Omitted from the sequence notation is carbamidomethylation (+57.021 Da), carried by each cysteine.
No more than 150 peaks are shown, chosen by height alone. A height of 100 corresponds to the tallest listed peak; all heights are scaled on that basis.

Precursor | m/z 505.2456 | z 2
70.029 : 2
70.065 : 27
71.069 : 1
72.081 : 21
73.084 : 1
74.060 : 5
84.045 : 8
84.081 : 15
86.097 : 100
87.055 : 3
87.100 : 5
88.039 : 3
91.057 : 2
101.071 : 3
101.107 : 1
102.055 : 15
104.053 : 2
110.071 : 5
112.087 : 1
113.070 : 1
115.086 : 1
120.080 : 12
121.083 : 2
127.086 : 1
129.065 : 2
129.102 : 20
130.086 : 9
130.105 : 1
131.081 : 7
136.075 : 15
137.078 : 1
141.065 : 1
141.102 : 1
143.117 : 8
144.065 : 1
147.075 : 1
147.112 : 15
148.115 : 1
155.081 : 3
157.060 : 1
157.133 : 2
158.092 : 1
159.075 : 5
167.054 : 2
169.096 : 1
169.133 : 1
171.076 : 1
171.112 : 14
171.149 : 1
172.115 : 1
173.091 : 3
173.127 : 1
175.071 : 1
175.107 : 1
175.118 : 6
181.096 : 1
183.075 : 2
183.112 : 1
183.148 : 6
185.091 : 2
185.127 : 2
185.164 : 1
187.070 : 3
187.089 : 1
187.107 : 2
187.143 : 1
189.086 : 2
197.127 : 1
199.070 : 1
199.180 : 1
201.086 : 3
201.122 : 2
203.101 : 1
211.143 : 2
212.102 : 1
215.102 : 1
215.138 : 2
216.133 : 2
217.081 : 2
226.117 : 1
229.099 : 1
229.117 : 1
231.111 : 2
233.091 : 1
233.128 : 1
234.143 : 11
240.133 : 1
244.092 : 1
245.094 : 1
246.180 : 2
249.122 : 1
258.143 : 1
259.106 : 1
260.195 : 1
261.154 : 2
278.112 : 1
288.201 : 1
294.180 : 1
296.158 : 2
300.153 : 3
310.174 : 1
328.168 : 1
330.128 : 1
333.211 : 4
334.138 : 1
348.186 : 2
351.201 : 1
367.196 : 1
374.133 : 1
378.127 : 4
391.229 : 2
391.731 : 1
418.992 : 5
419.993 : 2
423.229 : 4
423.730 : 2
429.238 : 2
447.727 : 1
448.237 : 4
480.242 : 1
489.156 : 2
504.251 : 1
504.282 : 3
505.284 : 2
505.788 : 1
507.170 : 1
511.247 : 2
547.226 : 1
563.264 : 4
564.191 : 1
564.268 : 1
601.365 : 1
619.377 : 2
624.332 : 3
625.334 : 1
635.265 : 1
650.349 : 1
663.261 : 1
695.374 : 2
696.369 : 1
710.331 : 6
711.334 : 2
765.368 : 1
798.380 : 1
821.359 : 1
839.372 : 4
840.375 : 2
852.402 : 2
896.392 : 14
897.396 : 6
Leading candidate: LGEFDDVSK - 0.99
Calculated monoisotopic mass: 1008.4764 Da; Mass error: +0.3 ppm; Bond coverage: 8 of 8; Source protein: Tubulin folding cofactor B (TBCB, A0A671VWR8); Measured neutral mass: 1008.477 Da; Order not shown by the fragments: none
Peak annotations: 72.081 immonium V, 73.084 immonium V iso1, 84.045 immonium E-18, 84.081 immonium K-17, 86.097 immonium L/I, 87.100 immonium L/I iso1, 88.039 immonium D, 101.107 immonium K, 102.055 immonium E, 120.080 immonium F, 121.083 immonium F iso1, 129.102 y1-18, 130.086 y1-17, 130.105 y1-18 iso1, 143.117 a2, 147.112 y1, 148.115 y1 iso1, 159.075 int(GE-28), 169.096 int(VS-18), 171.112 b2, 172.115 b2 iso1, 187.070 int(GE), 187.107 int(VS), 215.102 int(DV), 216.133 y2-18, 234.143 y2, 300.153 b3, 330.128 int(DDV), 333.211 y3, 334.138 int(GEF), 378.127 int(FDD), 448.237 y4, 507.170 int(EFDD), 563.264 y5, 564.268 y5 iso1, 710.331 y6, 711.334 y6 iso1, 821.359 y7-18, 839.372 y7, 840.375 y7 iso1, 896.392 y8, 897.396 y8 iso1

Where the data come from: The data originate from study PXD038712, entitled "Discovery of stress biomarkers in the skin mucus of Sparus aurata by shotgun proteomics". Derived from Sparus aurata. The sample: material: skin mucus; treatment: hypoxia. The enzyme used for digestion was trypsin. What were the spectra measured on? Q Exactive.